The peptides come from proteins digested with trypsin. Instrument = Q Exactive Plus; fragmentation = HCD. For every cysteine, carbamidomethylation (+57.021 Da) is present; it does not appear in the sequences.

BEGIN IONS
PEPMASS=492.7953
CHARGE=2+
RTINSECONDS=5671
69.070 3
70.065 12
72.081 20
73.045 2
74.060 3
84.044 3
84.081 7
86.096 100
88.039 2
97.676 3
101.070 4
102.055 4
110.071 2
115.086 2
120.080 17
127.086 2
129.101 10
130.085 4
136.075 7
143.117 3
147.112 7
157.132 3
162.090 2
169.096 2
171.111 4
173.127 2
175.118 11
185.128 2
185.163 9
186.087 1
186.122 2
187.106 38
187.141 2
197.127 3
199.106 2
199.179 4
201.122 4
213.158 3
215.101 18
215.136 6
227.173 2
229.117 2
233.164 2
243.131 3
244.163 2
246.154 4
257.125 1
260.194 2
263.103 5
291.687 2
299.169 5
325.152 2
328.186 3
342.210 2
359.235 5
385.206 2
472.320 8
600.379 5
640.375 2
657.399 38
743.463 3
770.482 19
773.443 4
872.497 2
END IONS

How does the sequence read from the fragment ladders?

Precursor neutral mass is 983.576 Da (m/z 492.7953, charge state 2+).

y series, read from the C-terminus, starting from water plus a proton (19.018):
y1 175.118: +156.100 = R
y2 246.154: +71.036 = A
y3 359.235: +113.081 = L/I
y4 472.320: +113.085 = L/I
y5 600.379: +128.059 = Q
y6 657.399: +57.020 = G
y7 770.482: +113.083 = L/I
What is left from the last y ion to MH+: 214.10 = a gap, perhaps D + V

Reading the b ions from the N-terminus, with a proton (1.007) as the start:
b2 215.101: +214.094 = a gap, perhaps D + V
b3 328.186: +113.085 = L/I
b4 385.206: +57.020 = G

Combined: {214.094}LGQLLAR. These steps give only the mass of each gap. Any L could be I.

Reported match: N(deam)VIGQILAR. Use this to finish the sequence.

N(deam)V weighs 214.095, for the gap of 214.094.
Calculated mass 983.576 Da; observed 983.576 Da.

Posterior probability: 0.98
Identified fragments:
175.118  y1
246.154  y2
359.235  y3
472.320  y4
600.379  y5
657.399  y6
770.482  y7
215.101  b2
328.186  b3
385.206  b4
342.210  y3-NH3
640.375  y6-NH3
88.039  a1
187.106  a2
143.117  int. IG-CO
157.132  int. LA-CO
171.111  int. IG
185.128  int. LA
185.163  int. VI-CO
186.087  int. GQ
199.179  int. IL-CO
213.158  int. VI
227.173  int. IL
299.169  int. IGQ
72.081  immonium V
84.044  immonium Q-NH3
86.096  immonium L/I
101.070  immonium Q